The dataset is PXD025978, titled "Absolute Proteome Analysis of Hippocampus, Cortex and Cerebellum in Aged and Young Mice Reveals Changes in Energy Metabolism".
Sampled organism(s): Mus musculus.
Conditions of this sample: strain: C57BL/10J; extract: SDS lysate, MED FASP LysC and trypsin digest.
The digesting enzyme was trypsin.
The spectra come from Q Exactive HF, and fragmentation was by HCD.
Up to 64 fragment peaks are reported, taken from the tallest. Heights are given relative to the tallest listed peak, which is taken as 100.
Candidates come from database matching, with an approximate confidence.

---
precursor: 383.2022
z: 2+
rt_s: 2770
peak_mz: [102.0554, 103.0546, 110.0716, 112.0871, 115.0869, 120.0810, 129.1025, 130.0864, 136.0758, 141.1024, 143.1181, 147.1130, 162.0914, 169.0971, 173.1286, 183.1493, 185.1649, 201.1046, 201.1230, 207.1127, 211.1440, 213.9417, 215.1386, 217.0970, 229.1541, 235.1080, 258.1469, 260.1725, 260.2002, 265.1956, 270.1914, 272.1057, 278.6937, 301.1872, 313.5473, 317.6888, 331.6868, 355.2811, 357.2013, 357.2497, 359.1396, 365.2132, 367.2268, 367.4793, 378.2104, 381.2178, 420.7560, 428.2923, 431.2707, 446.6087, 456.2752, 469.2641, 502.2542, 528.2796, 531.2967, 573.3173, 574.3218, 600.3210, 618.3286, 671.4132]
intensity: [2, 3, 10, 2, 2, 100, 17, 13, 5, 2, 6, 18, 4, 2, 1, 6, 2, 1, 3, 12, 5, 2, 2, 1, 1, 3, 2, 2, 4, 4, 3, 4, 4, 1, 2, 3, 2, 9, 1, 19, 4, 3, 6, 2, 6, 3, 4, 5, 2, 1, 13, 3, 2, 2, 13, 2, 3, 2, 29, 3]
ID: FSCAPIK
Match confidence: confident, 99%
Modified residues: none
Formula: C35H56N8O9S
Mass error: +1.0 ppm
Share of listed intensity explained: 65%
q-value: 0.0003
Protein match: Neurabin-1 (Ppp1r9a, H3BJD6)
Location: 460-466
Measured neutral mass: 764.390 Da
Peak labels:
* 120.0810 = immonium F
* 618.3286 = y6
* 357.2497 = y3
* 147.1130 = y1
* 129.1025 = y1-H2O
* 130.0864 = y1-NH3
* 531.2967 = y5
* 207.1127 = a2
* 183.1493 = int PI-CO
* 211.1440 = int PI
* 272.1057 = int CAP
* 260.2002 = y2
* 359.1396 = int SCAP
* 235.1080 = b2
* 169.0971 = int AP
* 600.3210 = y6-H2O
* 141.1024 = int AP-CO
* 217.0970 = b2-H2O